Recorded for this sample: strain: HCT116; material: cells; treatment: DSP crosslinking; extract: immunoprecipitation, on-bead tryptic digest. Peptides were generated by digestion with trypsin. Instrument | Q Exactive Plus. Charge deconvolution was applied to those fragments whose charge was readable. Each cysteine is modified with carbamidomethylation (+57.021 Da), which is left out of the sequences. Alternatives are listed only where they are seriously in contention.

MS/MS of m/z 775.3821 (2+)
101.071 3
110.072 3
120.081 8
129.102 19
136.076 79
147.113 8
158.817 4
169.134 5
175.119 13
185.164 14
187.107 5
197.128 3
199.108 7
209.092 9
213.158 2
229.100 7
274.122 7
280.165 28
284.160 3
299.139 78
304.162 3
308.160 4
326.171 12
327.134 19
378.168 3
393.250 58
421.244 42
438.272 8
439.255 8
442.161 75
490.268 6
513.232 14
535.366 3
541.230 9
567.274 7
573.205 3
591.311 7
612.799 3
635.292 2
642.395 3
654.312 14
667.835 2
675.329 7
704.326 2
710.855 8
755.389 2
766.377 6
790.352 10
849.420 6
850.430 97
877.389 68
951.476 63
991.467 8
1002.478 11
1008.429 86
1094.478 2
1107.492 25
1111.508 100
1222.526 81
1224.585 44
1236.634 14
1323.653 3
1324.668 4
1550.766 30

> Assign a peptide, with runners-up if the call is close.
EPVICTPVSSGFEK
Confidence: almost certain

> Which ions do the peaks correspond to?
147.113 y1
567.274 y5
654.312 y6
850.430 y8
951.476 y9
1111.508 y10
1224.585 y11
612.799 y11 2+
1323.653 y12
710.855 y13 2+
326.171 b3
439.255 b4
129.102 y1-H2O
1094.478 y10-NH3
209.092 b2-H2O
308.160 b3-H2O
421.244 b4-H2O
199.108 a2
766.377 parent-H2O 2+
284.160 internal PVS
120.081 Imm-F
1324.668 y12 13C

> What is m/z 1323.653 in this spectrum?
The annotation at m/z 1323.653 is y12, which stands for the last 12 residues (VICTPVSSGFEK), charge 1+.

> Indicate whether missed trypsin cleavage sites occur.
Count: 0.

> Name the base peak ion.
The peak at m/z 1111.508 is y10: the last 10 residues (CTPVSSGFEK), charge 1+.